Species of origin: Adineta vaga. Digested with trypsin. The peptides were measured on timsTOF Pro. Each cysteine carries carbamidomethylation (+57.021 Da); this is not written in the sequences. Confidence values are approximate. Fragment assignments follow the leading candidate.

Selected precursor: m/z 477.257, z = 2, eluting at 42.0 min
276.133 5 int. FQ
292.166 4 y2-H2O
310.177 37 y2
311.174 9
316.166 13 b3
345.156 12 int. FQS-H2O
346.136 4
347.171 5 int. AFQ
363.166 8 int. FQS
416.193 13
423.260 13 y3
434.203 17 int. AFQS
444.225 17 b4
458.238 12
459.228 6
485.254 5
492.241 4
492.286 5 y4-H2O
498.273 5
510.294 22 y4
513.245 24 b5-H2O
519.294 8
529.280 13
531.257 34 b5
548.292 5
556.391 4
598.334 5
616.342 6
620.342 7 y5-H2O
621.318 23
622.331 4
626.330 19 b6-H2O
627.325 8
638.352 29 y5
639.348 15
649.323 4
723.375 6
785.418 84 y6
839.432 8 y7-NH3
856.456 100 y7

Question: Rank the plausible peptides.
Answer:
1. PAFQSIYK - 0.99

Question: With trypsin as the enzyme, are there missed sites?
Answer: Zero missed sites.